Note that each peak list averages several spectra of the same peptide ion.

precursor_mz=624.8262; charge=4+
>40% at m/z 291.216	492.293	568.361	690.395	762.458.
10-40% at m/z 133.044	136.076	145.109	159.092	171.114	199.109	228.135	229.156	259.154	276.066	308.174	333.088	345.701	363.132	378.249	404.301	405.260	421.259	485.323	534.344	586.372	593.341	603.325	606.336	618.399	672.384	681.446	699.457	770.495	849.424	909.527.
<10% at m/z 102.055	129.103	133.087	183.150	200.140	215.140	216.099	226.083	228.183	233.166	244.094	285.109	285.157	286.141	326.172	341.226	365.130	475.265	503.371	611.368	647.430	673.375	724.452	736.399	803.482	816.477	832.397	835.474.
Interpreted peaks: 291.216 y1 +K[iTRAQ4plex] | 378.249 y2 +S | 492.293 y3 +N | 593.341 y4 +T | 690.395 y5 +P | 345.701 y5++ | 803.482 y6 +L | 259.154 b1 +[iTRAQ4plex]-N | 485.323 b3 +II | 586.372 b4 +T | 699.457 b5 +L | 770.495 b6 +A | 475.265 y3-NH3 | 672.384 y5-H2O | 568.361 b4-H2O | 681.446 b5-H2O | 171.114 int(GL) | 199.109 int(PT) | 200.140 int(LN-CO) | 215.140 int(IT) | 216.099 int(TN) | 228.135 int(LN) | 276.066 int(C[Carbamidomethyl]D) | 285.157 int(GLN) | 286.141 int(DGL) | 333.088 int(C[Carbamidomethyl]DG) | 341.226 int(LNL) | 365.130 int(C[Carbamidomethyl]GF) | 133.044 imm C(cam) | 145.109 tag ion
Suggested sequence: [iTRAQ4plex]-NIITLAC[Carbamidomethyl]GFC[Carbamidomethyl]DGLNLPTNSK[iTRAQ4plex]
Confidence: firm
Modifications: an iTRAQ 4-plex tag on the N-terminus, carbamidomethylation on C7, carbamidomethylation on C10 and an iTRAQ 4-plex tag on K20 | Theoretical neutral mass: 2495.2756 Da

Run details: Organism: Plasmodium falciparum. Fragmented by HCD.